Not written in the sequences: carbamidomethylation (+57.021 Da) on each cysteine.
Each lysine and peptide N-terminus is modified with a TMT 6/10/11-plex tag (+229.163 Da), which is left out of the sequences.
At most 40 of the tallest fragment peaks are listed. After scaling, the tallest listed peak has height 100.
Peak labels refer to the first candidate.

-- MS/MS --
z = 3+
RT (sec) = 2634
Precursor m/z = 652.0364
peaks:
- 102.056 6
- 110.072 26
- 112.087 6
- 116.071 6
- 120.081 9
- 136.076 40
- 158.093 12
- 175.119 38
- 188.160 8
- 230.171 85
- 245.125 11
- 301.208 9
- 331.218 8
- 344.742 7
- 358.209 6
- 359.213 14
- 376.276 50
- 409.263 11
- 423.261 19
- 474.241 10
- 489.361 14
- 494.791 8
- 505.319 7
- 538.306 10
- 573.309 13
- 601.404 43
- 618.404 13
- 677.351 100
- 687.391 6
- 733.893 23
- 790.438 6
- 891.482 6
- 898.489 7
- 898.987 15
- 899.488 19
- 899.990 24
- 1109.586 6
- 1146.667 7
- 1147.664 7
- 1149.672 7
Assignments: 677.351 -> b7++, 230.171 -> whole tag, 601.404 -> y5+, 136.076 -> Imm-Y, 175.119 -> y1+, 733.893 -> b8++, 423.261 -> b3++, 359.213 -> b1+, 158.093 -> y1-NH3+, 245.125 -> y2-NH3+, 538.306 -> b5++, 301.208 -> y5++, 331.218 -> a1+, 494.791 -> b4++, 102.056 -> Imm-E, 1109.586 -> y9+, 358.209 -> y3-NH3+, 112.087 -> Imm-R-NH3, 790.438 -> b9++
Proposed peptide: EKEE(me)SYDLILSR (confidence 90%)
Modified residues: methylation on E4 | Molecular formula: C81[13C]8H146N18[15N]2O28 | Calculated mass: 1953.0825 Da | Precursor error: +2.5 ppm

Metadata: The sample was obtained from Mus musculus. Recorded for this sample: strain: C57BL/6 background; material: tibialis anterior muscle; health: mixed: healthy and Duchenne muscular dystrophy models; time: 16 weeks of age; multiplexed genotypes: wild type, mdx, mdx52 (3 mice each); fraction: IEF fraction 55. Cleaved with trypsin. Spectra were acquired by HCD fragmentation; the instrument was Q Exactive.